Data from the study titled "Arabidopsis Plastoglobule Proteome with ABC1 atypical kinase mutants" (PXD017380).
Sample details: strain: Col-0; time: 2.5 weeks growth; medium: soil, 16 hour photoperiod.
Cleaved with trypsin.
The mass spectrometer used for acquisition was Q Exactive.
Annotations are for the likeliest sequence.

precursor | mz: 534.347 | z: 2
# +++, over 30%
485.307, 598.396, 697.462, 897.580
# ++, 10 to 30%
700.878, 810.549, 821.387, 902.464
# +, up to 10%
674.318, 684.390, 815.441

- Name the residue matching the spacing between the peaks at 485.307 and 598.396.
  A residue mass of 113.084, that of leucine or isoleucine (L/I), matches the observed gap of 113.089.

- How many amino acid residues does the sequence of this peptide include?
  10 amino acid residues.

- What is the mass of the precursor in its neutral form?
  Result 1066.679 Da; calc: (m/z − 1.00728) × 2.

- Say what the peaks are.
  y4 = 485.307, y5 +L = 598.396, y6 +V = 697.462, y7 +L = 810.549, y8 +S = 897.580

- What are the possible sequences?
  AVSLVLPQLK
Probability: 99%

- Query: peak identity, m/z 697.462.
  Ion: y6. m/z: 697.462. Corresponds to the last 6 residues (VLPQLK), charge 1+.

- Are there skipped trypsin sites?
  No site was missed.